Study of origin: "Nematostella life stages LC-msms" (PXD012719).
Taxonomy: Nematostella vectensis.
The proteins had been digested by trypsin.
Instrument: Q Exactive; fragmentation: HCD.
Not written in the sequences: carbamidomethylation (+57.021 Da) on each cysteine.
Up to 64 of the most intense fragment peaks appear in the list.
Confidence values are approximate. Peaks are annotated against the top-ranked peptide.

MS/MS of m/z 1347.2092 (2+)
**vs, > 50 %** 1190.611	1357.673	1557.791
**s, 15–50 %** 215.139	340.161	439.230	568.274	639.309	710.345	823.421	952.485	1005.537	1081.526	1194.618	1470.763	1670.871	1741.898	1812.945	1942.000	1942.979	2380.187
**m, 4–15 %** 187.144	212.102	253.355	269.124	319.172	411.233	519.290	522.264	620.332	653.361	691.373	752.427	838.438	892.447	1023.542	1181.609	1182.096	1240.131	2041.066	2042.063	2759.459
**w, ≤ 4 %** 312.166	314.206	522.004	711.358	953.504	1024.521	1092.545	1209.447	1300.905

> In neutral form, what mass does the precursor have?
2692.404 Da, the result of (m/z minus 1.00728) times 2.

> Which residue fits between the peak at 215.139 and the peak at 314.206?
Peak-to-peak difference 99.067; matches valine (V), residue mass 99.068.

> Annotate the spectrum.
mz,ion
319.17,y3 +GSR
519.29,y5 +SL
620.33,y6 +T
691.37,y7 +A
838.44,y8 +F
952.49,y9 +N
1081.53,y10 +E
1194.62,y11 +L
1357.67,y12 +Y
1470.76,y13 +I
1557.79,y14 +S
1670.87,y15 +L
1741.90,y16 +A
1812.95,y17 +A
1942.00,y18 +E
2041.07,y19 +V
2380.19,y24
1190.61,y24^2
1240.13,y25^2 +V
215.14,b2 +TL
314.21,b3 +V
653.36,b8
752.43,b9 +V
1023.54,b12 +EAA
1181.61,y24-18^2
1182.10,y24-17^2
1005.54,b12-18
187.14,a2
212.10,int. PGG
269.12,int. PGGG
340.16,int. PGGGA
439.23,int. PGGGAV
2042.06,y19 13C

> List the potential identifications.
TLVPGGGAVEAALSIYLENFATSLGSR
Estimated probability: 0.99
Lower-ranked matches: nothing close

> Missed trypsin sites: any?
No, none.

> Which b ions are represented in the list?
b2, b3, b8, b9 and b12.